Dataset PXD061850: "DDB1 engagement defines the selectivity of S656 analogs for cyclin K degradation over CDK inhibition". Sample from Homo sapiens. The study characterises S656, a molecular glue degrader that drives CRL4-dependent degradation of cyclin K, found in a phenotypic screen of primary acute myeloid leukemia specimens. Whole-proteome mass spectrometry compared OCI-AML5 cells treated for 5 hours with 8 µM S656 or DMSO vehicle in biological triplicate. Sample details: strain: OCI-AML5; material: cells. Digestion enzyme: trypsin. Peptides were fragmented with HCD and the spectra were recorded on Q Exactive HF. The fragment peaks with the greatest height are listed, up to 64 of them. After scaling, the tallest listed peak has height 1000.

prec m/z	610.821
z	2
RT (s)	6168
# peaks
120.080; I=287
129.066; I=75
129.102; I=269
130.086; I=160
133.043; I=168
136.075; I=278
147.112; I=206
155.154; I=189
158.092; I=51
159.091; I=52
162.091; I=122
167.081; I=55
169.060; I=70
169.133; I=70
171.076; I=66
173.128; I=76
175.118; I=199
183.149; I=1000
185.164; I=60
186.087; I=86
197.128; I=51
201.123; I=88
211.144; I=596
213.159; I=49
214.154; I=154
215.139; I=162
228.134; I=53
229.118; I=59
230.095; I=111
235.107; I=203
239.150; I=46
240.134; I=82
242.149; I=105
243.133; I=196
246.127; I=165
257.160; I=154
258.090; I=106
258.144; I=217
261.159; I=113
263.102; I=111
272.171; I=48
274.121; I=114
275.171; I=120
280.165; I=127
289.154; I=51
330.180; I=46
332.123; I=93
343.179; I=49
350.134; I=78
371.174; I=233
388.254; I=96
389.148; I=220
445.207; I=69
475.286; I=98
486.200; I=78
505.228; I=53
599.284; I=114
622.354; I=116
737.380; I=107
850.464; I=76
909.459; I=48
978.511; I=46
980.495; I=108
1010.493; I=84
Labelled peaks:
  147.112 y1 +K
  275.171 y2 +Q
  388.254 y3 +L
  475.286 y4 +S
  622.354 y5 +F
  737.380 y6 +D
  850.464 y7 +L
  1010.493 y8 +C[Carbamidomethyl]
  211.144 b2 +[Delta:H(2)C(2)]-IA
  371.174 b3 +C[Carbamidomethyl]
  599.284 b5 +LD
  129.102 y1-18
  130.086 y1-17
  257.160 y2-18
  258.144 y2-17
  183.149 a2
  343.179 a3
  173.128 int(SL-28)
  201.123 int(SL)
  214.154 int(LQ-28)
  229.118 int(LD)
  235.107 int(FS)
  242.149 int(LQ)
  246.127 int(C[Carbamidomethyl]L-28)
  263.102 int(DF)
  274.121 int(C[Carbamidomethyl]L)
  332.123 int(DFS-18)
  350.134 int(DFS)
  389.148 int(C[Carbamidomethyl]LD)
  120.080 Imm-F
  133.043 Imm-C(cam)
Matches:
  [Delta:H(2)C(2)]-IAC[Carbamidomethyl]LDFSLQK (good, 85%)
  something else (speculative, 15%)
Modified residues: an acetaldehyde adduct on the N-terminus and carbamidomethylation on C3 | Calculated monoisotopic mass: 1219.6271 Da | Cleavages seen: 8 of 9 | Protein's organism: Homo sapiens | Order not fixed by the main ion series: I1-A2